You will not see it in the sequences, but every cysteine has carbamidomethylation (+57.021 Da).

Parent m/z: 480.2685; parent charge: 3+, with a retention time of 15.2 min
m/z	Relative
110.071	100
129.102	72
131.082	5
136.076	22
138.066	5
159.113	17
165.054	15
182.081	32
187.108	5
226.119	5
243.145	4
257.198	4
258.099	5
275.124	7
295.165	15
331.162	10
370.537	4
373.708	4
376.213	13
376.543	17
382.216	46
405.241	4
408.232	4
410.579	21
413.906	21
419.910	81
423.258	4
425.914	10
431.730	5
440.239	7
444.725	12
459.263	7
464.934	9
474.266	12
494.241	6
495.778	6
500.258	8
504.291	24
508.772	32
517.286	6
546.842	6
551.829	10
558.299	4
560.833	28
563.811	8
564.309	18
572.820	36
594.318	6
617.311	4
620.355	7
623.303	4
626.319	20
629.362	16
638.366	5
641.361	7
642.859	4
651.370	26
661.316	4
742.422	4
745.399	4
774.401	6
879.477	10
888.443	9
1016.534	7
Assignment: HHRTEINKKIY
Estimated confidence: 99%
Chemical formula: C64H103N21O17; Calculated monoisotopic mass: 1437.7841 Da; Mass error: -0.3 ppm; Explained intensity: 44%; Bonds covered: 8 of 10; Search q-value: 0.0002; Taxon: Homo sapiens
Annotated peaks:
- 110.071: imm(H)
- 136.076: imm(Y)
- 138.066: b2++
- 182.081: y1+
- 243.145: internal-NK
- 257.198: internal-KK
- 275.124: b2+
- 295.165: y2+
- 331.162: b5++
- 423.258: y3+
- 444.725: b7++
- 474.266: precursor-H2O+++
- 500.258: b8-NH3++
- 508.772: b8++
- 563.811: b9-H2O++
- 564.309: b9-NH3++
- 572.820: b9++
- 620.355: b10-H2O++
- 629.362: b10++
- 642.859: y10-NH3++
- 651.370: y10++
- 661.316: b5+
- 774.401: b6+
- 888.443: b7+
- 1016.534: b8+

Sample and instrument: This sample is of Homo sapiens origin. Conditions of this sample: material: prefrontal cortex, sarkosyl-insoluble filament extract; clinical group: FTLD-TDP type C; extract: sarkosyl-insoluble, chymotrypsin digest; fraction: 3. Proteolysis: chymotrypsin. Fragment spectra were generated by HCD and measured on Q Exactive Plus.